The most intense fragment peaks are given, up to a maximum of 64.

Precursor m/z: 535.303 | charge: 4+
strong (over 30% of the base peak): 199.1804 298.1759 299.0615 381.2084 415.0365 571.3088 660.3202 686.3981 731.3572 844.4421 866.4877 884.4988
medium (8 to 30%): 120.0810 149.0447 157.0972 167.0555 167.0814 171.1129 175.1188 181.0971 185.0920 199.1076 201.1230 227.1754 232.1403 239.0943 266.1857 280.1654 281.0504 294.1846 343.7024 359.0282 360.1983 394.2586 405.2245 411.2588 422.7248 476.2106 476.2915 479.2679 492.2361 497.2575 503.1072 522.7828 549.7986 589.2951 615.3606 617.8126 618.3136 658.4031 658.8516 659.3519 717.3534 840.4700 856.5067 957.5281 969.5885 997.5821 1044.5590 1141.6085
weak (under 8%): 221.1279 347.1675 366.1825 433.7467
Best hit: TFRPLAPTIPSLLAYHNAR
Posterior probability: 99%
Alternative assignments: none
Mods: none; Chemical formula: C99H156N28O25; Share of listed intensity explained: 70%; Bonds covered: 13 of 18; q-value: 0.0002; Source protein: tRNA (adenine(58)-N(1))-methyltransferase non-catalytic subunit TRM6 (A0A0F7SH12); Protein positions: 174-192; Species: Phaffia rhodozyma; Neutral mass: 2137.183 Da; Residues the ladder does not order: T1-R3, P4-L5, P7-T8, N17-A18
Annotated peaks:
- 120.0810: immonium F
- 157.0972: internal PS-CO
- 167.0814: internal PS-H2O
- 171.1129: internal PT-CO
- 175.1188: y1
- 181.0971: internal PT-H2O
- 185.0920: internal PS
- 199.1076: internal PT
- 199.1804: internal LL-CO
- 201.1230: internal SL
- 221.1279: a2
- 227.1754: internal LL
- 280.1654: internal IPS-H2O
- 298.1759: internal IPS
- 343.7024: b6++
- 360.1983: y3
- 366.1825: y6++
- 381.2084: y10+++
- 405.2245: b3
- 411.2588: internal IPSL
- 422.7248: y7++
- 433.7467: b8-H2O++
- 479.2679: y8++
- 497.2575: y4
- 522.7828: y9++
- 571.3088: y10++
- 615.3606: b5
- 658.4031: a6
- 660.3202: y5
- 686.3981: b6
- 731.3572: y6
- 844.4421: y7
- 856.5067: a8
- 866.4877: b8-H2O
- 884.4988: b8
- 957.5281: y8
- 969.5885: a9
- 997.5821: b9
- 1044.5590: y9
- 1141.6085: y10

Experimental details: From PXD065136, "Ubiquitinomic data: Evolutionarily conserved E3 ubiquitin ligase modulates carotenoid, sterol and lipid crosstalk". Species: Phaffia rhodozyma. Proteins were extracted from 12 h cultures in urea buffer, alkylated with iodoacetamide, digested with trypsin and desalted on C18. K-ε-GG peptides were enriched by antibody. Analysis used nanoLC C18 on a Q Exactive HF-X in positive mode, DDA top20 with HCD. Proteins were digested with trypsin. The fragmentation method was HCD, and the measurements were made on Q Exactive HF-X.